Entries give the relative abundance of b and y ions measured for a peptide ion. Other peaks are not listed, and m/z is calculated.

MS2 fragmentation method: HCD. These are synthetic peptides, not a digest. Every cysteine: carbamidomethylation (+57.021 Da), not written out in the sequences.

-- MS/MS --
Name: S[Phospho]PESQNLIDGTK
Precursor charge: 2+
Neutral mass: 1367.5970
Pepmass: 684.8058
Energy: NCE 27
147.113[5] y1
248.160[2] y2
265.058[8] b2
305.182[17] y3
394.101[12] b3
420.209[20] y4
481.133[2] b4
488.259[2] y9^2
533.293[14] y5
601.307[32] y11^2
646.377[9] y6
760.420[20] y7
836.319[1] b7
888.479[14] y8
975.511[100] y9
1104.553[10] y10
1201.606[1] y11

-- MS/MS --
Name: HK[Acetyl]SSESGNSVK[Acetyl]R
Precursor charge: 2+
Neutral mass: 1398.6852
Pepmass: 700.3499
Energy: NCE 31
308.172[61] b2
395.204[3] b3
611.278[5] b5
631.820[6] y11^2
702.389[5] y6
789.421[13] y7
918.464[6] y8
1005.496[19] y9
1092.528[100] y10
1262.634[24] y11

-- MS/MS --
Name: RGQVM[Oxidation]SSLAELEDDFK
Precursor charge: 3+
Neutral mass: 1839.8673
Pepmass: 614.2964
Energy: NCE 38
147.113[28] y1
214.130[2] b2
221.132[5] b4^2
294.181[66] y2
294.650[58] b5^2
338.166[4] b6^2
342.188[34] b3
381.682[1] b7^2
409.208[24] y3
441.257[100] b4
473.742[1] b9^2
524.235[27] y4
588.292[29] b5
653.278[31] y5
675.324[10] b6
762.356[37] b7
766.362[30] y6
875.440[17] b8
895.404[19] y7
946.477[6] b9
966.441[26] y8
1075.520[6] b10
1079.526[6] y9
1253.590[2] y11

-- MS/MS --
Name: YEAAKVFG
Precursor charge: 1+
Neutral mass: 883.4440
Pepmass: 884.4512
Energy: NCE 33
223.108[4] y2
293.113[51] b2
364.150[100] b3
435.187[50] b4
450.271[20] y4
521.308[6] y5
563.282[25] b5
592.345[5] y6
662.351[88] b6
809.419[20] b7

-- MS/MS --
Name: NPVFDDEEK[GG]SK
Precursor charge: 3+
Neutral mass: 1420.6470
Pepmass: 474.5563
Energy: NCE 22
147.113[10] y1
212.103[20] b2
234.145[53] y2
238.645[8] y3^2
303.166[7] y4^2
311.171[30] b3
367.688[8] y5^2
425.201[24] y6^2
458.240[13] b4
476.283[100] y3
482.715[25] y7^2
556.249[51] y8^2
573.267[22] b5
594.762[11] b9^2
605.325[83] y4
605.783[33] y9^2
638.278[2] b10^2
654.309[90] y10^2
688.294[66] b6
734.368[13] y5
817.336[36] b7
849.395[8] y6
946.379[9] b8
964.422[12] y7
1111.490[5] y8

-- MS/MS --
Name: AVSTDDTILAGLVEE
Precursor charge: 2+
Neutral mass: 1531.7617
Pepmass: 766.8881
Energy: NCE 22
148.060[48] y1
171.113[18] b2
258.145[8] b3
277.103[100] y2
376.171[56] y3
474.219[13] b5
546.277[41] y5
617.314[61] y6
690.294[20] b7
730.398[75] y7
803.378[30] b8
916.462[30] b9
987.499[37] b10
1044.521[38] b11
1157.605[51] b12
1256.673[42] b13

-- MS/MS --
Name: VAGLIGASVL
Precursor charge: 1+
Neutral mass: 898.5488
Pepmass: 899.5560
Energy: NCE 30
132.102[1] y1
171.113[10] b2
228.134[47] b3
231.170[4] y2
318.202[2] y3
341.218[100] b4
446.261[4] y5
454.302[26] b5
511.324[12] b6
559.345[11] y6
582.361[17] b7
669.393[10] b8
768.461[4] b9

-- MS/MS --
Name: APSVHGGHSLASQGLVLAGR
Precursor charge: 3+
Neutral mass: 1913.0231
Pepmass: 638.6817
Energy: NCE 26
169.097[12] b2
232.140[4] y2
256.129[4] b3
303.178[19] y3
355.198[4] b4
372.183[8] b8^2
415.699[31] b9^2
416.262[42] y4
450.767[4] y9^2
472.241[46] b10^2
492.257[4] b5
507.759[69] b11^2
515.330[50] y5
551.275[27] b12^2
606.299[38] b7
615.305[58] b13^2
628.414[15] y6
643.815[50] b14^2
685.436[100] y7
700.357[46] b15^2
711.894[15] y15^2
743.358[12] b8
749.892[27] b16^2
780.424[42] y16^2
806.434[4] b17^2
813.494[27] y8
873.474[31] y18^2
900.526[54] y9
943.474[12] b10
971.563[46] y10
1014.512[12] b11

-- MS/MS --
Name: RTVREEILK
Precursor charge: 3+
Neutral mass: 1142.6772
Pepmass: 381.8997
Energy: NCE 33
147.113[9] y1
257.166[2] b4^2
260.197[2] y2
321.688[6] b5^2
357.224[1] b3
386.209[100] b6^2
442.751[21] b7^2
499.293[6] b8^2

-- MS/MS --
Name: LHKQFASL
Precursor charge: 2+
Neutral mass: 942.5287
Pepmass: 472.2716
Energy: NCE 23
132.102[16] y1
219.134[35] y2
251.150[40] b2
290.171[3] y3
327.690[1] b5^2
363.208[14] b6^2
379.245[3] b3
406.724[37] b7^2
415.730[100] y7^2
437.239[2] y4
507.304[6] b4
565.298[3] y5
654.372[8] b5
693.393[65] y6
725.409[28] b6
830.452[10] y7

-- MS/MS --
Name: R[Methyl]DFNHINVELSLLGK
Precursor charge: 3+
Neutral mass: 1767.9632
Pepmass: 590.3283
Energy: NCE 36
147.113[14] y1
204.134[44] y2
286.151[4] b2
317.218[22] y3
342.664[78] b5^2
399.206[18] b6^2
430.302[8] y4
433.219[4] b3
456.228[74] b7^2
505.762[39] b8^2
517.334[11] y5
547.262[100] b4
570.283[69] b9^2
626.825[20] b10^2
630.419[10] y6
670.341[15] b11^2
684.321[74] b5
759.461[12] y7
797.405[15] b6
858.529[8] y8
911.448[4] b7
972.572[18] y9
1010.517[1] b8
1085.656[3] y10
1139.559[3] b9